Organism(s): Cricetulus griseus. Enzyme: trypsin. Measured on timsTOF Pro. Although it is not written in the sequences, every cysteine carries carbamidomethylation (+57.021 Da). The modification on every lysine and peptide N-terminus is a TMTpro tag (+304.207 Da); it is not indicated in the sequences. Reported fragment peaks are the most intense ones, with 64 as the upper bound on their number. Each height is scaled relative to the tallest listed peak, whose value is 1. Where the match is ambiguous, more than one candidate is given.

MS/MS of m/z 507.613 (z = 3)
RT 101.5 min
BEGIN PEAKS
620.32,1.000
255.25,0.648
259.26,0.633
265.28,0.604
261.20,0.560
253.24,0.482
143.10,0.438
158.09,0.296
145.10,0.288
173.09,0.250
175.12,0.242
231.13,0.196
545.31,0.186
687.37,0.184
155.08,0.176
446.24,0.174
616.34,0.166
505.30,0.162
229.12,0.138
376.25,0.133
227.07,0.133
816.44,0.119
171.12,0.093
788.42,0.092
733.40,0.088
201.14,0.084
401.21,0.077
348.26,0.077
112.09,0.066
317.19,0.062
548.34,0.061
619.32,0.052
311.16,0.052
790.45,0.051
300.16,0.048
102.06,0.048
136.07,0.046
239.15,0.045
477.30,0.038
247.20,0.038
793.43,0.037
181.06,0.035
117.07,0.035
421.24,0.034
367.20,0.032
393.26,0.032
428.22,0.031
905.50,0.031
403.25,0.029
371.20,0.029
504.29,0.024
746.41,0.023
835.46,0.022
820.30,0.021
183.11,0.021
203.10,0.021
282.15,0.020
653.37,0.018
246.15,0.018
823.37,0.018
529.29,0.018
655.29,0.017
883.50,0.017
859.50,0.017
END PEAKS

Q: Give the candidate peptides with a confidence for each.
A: AEDITAAVEAAR
ID confidence: 99%

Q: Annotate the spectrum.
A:
102.06  immonium E
158.09  y1-NH3
175.12  y1
300.16  y3-NH3
317.19  y3
348.26  a1
376.25  b1
428.22  y4-H2O
446.24  y4
477.30  a2
505.30  b2
545.31  y5
616.34  y6
620.32  b3
687.37  y7
733.40  b4
788.42  y8
816.44  b5-H2O
883.50  y9-H2O
905.50  b6

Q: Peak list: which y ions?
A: y1, y3, y4, y5, y6, y7 and y8.

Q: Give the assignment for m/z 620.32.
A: At m/z 620.32 the ion is b3, which denotes the first 3 residues (AED), charge 1+.